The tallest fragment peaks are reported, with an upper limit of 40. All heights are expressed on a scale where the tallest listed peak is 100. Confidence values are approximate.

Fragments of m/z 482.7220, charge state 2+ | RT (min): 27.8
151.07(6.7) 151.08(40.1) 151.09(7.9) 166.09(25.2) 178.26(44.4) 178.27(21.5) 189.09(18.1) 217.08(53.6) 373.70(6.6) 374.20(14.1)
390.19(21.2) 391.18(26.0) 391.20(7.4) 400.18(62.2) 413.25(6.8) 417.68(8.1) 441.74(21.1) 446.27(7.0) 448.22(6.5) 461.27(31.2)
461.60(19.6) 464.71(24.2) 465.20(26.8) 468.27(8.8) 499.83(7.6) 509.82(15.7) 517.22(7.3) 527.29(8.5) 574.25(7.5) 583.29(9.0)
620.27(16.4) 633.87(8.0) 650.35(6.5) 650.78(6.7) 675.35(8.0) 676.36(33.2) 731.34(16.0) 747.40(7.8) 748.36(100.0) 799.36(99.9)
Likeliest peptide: SEKDGGPQF (good, 85%); TDNKDPQF (speculative, 15%)
Chemical formula: C41H61N11O16
Calculated mass: 963.4298 Da
Mass error: -0.3 ppm
Bonds covered: 5 of 8
Species: Homo sapiens
Residues whose order the peaks leave open: S1-E2, D4-G5, P7-Q8
Peak identities under the best match: 166.09 = y1, 391.20 = y3, 448.22 = y4, 620.27 = y6, 748.36 = y7, 217.08 = b2, 517.22 = b5, 574.25 = b6, 799.36 = b8, 400.18 = b8++, 731.34 = y7-NH3, 391.18 = b8-H2O++, 189.09 = a2

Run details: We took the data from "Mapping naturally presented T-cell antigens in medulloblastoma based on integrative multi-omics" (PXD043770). The origin of the sample is Homo sapiens. The sample: material: brain tumor tissue; clinical group: medulloblastoma; extract: HLA class I immunoprecipitation (W6/32). Protease digestion: not performed. Acquired on Orbitrap Fusion Lumos with CID.